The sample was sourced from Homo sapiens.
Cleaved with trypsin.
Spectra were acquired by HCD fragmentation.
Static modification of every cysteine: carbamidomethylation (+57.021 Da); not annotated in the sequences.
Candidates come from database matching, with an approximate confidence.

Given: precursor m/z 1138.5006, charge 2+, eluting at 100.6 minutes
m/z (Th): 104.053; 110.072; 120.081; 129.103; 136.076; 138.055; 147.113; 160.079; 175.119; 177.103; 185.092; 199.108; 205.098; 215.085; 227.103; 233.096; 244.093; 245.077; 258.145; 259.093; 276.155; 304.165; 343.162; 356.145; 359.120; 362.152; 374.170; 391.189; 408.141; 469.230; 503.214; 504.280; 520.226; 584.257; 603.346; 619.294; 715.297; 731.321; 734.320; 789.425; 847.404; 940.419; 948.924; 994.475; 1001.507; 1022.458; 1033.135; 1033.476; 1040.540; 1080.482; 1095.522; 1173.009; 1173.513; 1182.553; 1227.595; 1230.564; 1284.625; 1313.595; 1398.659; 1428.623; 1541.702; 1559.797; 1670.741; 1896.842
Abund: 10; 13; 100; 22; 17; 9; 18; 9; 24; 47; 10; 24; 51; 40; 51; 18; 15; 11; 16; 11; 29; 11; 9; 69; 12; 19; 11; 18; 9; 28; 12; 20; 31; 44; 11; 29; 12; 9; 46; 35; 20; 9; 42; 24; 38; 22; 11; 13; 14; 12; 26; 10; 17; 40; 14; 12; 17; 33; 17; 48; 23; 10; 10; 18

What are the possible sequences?
MTFPEELDMSTFIDVEDEK (99%)

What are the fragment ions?
- immonium M, 104.053
- immonium F, 120.081
- y1-H2O, 129.103
- y1, 147.113
- int PE-CO, 199.108
- a2, 205.098
- b2-H2O, 215.085
- int PE, 227.103
- b2, 233.096
- int ED, 245.077
- y2-H2O, 258.145
- int EE, 259.093
- y2, 276.155
- int PEE, 356.145
- b3-H2O, 362.152
- int FPE, 374.170
- int PEEL, 469.230
- int FPEE, 503.214
- y4, 520.226
- int PEELD, 584.257
- y5, 619.294
- int PEELDM, 715.297
- y6, 734.320
- y7, 847.404
- y16-NH3²⁺, 940.419
- y16²⁺, 948.924
- y8, 994.475
- y17²⁺, 1022.458
- y9, 1095.522
- y10, 1182.553
- y11, 1313.595
- y12, 1428.623
- y13, 1541.702
- y14, 1670.741
- y16, 1896.842

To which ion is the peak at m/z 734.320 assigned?
m/z 734.320 is y6: the last 6 residues (DVEDEK), charge 1+.

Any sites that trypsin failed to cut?
No site was missed.

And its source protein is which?
Ubiquitin carboxyl-terminal hydrolase 47 (USP47, Q96K76), residues 409 to 427.